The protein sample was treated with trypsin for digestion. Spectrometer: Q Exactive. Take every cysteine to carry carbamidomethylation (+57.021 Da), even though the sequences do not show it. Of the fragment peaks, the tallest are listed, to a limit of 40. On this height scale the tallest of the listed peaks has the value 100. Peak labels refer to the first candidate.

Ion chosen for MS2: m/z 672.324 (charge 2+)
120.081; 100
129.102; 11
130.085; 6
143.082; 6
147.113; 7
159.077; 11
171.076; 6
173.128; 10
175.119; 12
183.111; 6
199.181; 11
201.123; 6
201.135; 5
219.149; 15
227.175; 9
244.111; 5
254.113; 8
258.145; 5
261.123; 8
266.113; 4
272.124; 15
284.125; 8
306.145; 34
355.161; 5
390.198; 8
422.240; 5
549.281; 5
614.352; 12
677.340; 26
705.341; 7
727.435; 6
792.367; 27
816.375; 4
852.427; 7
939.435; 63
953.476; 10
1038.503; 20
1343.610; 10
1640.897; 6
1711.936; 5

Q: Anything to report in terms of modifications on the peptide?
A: No, none to report.

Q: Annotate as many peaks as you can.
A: {"175.119": "y1 +R", "549.281": "y4 +CTI", "677.340": "y5 +Q", "792.367": "y6 +D", "939.435": "y7 +F", "1038.503": "y8 +V", "159.077": "b2 +TG", "306.145": "b3 +F", "120.081": "Imm-F"}

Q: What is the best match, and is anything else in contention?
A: {"TGFVFDQCTIR": "99%"}

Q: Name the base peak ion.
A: At m/z 120.081 the ion is Imm-F, which denotes the immonium ion of phenylalanine.

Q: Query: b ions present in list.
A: b2 and b3.

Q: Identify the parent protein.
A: Pectinesterase (pme1, A9TIA5, Physcomitrium patens), residues 269 to 279 (shared; other genes: 1).